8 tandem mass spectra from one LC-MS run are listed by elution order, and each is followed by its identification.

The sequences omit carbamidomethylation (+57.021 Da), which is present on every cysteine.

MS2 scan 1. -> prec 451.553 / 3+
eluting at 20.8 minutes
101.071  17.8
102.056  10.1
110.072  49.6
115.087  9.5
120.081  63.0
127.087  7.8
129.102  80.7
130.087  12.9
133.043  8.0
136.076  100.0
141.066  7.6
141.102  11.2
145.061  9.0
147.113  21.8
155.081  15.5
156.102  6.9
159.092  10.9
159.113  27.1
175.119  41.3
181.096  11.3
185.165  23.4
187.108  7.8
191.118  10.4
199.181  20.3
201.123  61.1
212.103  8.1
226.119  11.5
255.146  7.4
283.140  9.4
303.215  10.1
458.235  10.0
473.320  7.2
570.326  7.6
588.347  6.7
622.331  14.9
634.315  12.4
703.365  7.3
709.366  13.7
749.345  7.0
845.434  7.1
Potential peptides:
1. DIQADTSGDFKR, good
Explained intensity: 28%
Protein match: Annexin (RRG08_040807, A0AAE1A0F4)
Labelled peaks:
  101.071 Q immonium
  120.081 F immonium
  175.119 y1
  201.123 a2
  303.215 y2
  622.331 y5
  709.366 y6

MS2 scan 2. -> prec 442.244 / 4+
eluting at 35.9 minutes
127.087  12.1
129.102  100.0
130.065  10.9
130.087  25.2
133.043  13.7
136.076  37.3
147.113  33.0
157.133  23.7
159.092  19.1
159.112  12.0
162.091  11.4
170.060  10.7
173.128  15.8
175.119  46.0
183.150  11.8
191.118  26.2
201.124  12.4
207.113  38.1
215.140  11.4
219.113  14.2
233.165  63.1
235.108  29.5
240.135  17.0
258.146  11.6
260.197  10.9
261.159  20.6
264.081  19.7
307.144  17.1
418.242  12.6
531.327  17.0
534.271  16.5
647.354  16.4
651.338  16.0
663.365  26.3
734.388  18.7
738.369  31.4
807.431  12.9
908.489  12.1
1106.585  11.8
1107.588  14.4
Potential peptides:
1. FAALEKPTTFEIKDR, firm
Explained intensity: 19%
Protein match: Spectrin beta chain (RRG08_042651, A0AAE0XQV5)
Labelled peaks:
  175.119 y1
  191.118 a2
  219.113 b2
  418.242 y3
  531.327 y4
  807.431 y6
  908.489 y7
  1106.585 b10
  1107.588 b10 M+1

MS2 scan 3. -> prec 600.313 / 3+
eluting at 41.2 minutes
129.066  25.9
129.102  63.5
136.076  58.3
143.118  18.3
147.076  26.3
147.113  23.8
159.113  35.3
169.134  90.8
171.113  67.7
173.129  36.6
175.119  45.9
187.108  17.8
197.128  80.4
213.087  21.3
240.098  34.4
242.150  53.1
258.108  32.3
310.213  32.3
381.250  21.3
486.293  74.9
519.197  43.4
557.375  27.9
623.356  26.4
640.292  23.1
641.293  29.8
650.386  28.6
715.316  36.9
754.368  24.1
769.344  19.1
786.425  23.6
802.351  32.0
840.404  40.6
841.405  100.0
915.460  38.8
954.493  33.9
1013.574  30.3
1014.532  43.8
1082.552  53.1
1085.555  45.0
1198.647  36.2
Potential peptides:
1. SSTEPVLAVEYHPLEK, firm
Explained intensity: 34%
Protein match: Echinoderm microtubule-associated protein-like 2 (RRG08_000586, A0AAE1CUH1)
Labelled peaks:
  129.102 y1-H2O
  136.076 Y immonium
  147.076 a2
  147.113 y1
  258.108 b3-H2O
  310.213 int. PVL
  381.250 int. PVLA
  486.293 y4
  623.356 y5
  786.425 y6
  915.460 y7
  1014.532 y8
  1085.555 y9
  1198.647 y10

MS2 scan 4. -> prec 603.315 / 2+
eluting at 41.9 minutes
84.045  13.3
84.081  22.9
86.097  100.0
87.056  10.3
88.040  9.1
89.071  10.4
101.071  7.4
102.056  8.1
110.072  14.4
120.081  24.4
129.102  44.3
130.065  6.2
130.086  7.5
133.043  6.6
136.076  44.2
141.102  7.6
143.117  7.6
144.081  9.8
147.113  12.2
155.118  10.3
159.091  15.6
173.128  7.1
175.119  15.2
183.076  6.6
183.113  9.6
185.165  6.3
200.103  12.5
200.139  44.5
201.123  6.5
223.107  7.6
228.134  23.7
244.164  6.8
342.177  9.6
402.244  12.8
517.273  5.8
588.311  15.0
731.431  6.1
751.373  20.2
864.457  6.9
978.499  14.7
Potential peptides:
1. NINLYADVAGR, firm
Explained intensity: 53%
Protein match: Translocon-associated protein subunit delta (RRG08_029150, A0AAE0Y7D5)
Labelled peaks:
  86.097 L/I immonium
  87.056 a1
  88.040 D immonium
  136.076 Y immonium
  175.119 y1
  200.139 a2
  228.134 b2
  342.177 b3
  402.244 y4
  517.273 y5
  588.311 y6
  751.373 y7
  864.457 y8
  978.499 y9

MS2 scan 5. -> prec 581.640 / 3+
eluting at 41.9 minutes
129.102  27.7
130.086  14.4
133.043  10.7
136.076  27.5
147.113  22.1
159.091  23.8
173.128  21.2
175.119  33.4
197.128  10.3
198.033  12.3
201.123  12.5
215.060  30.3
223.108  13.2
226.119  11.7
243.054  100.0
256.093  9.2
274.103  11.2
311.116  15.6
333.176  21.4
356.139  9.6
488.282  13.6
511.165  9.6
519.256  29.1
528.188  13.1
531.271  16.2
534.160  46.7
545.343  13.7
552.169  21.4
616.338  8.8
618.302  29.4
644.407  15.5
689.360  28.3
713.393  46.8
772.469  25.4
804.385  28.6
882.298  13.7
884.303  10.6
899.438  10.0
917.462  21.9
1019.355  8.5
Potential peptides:
1. KWEATAETLPQVVDR, good
Explained intensity: 16%
Protein match: Dynactin subunit 2 (RRG08_001765, A0AAE1AKM2)
Labelled peaks:
  159.091 W immonium
  175.119 y1
  488.282 y4
  616.338 y5
  713.393 y6
  899.438 b8-H2O

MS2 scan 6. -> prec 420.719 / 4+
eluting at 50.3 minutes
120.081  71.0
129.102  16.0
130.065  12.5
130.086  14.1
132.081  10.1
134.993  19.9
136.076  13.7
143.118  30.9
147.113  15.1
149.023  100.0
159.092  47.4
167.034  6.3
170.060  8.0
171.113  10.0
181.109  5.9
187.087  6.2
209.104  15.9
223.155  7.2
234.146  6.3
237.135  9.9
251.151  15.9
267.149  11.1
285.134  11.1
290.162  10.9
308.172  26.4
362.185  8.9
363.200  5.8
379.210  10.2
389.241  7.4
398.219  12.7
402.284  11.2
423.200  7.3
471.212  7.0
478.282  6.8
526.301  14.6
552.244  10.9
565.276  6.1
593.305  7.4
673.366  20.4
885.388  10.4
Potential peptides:
1. VAVHAVDEWFHLEK, good
Explained intensity: 49%
Protein match: KY-like immunoglobulin-like domain-containing protein (RRG08_062573, A0AAE1ALX9)
Labelled peaks:
  120.081 F immonium
  129.102 y1-H2O
  130.086 y1-NH3
  143.118 a2
  147.113 y1
  159.092 W immonium
  171.113 b2
  308.172 int. AVH
  379.210 int. AVHA
  389.241 y3
  398.219 int. FHL
  423.200 int. HAVD
  471.212 int. WFH
  478.282 b5
  526.301 y4
  673.366 y5

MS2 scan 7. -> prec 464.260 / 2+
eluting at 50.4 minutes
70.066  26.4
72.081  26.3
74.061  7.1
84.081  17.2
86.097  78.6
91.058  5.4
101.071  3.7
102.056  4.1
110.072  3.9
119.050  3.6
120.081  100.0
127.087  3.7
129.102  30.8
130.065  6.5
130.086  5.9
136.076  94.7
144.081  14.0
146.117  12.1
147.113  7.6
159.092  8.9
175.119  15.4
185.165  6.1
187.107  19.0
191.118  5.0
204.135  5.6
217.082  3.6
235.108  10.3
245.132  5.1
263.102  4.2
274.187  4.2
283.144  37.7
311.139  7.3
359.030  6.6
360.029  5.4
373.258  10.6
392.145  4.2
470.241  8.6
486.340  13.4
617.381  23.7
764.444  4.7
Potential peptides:
1. YFMLVVR, firm
Explained intensity: 64%
Protein match: G8 domain-containing protein (RRG08_043869, A0AAE0XUB6)
Labelled peaks:
  72.081 V immonium
  86.097 L/I immonium
  120.081 F immonium
  136.076 Y immonium
  175.119 y1
  245.132 int. ML
  274.187 y2
  283.144 a2
  311.139 b2
  373.258 y3
  486.340 y4
  617.381 y5
  764.444 y6

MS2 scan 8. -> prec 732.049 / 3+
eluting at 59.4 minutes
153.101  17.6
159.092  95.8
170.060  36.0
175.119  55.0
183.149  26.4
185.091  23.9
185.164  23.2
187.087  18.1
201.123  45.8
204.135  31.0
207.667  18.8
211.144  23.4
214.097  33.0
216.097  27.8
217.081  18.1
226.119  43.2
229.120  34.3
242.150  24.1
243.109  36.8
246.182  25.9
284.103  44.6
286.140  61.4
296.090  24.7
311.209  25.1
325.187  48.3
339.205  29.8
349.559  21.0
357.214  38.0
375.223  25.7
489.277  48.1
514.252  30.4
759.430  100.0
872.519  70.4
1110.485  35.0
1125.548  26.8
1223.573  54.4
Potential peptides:
1. GGQQSSVHAEELVLGDIVEVK, good
Explained intensity: 33%
Protein match: Sodium/potassium-transporting ATPase subunit alpha (RRG08_063523, A0AAE1B364)
Labelled peaks:
  243.109 b3
  246.182 y2
  286.140 int. LGD
  357.214 y3-H2O
  375.223 y3
  759.430 y7
  872.519 y8
  1110.485 b11
  1223.573 b12

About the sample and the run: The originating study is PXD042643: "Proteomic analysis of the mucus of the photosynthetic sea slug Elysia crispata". The sample comes from Elysia crispata. The proteins were cleaved with trypsin. MS/MS on Q Exactive, fragmentation by HCD.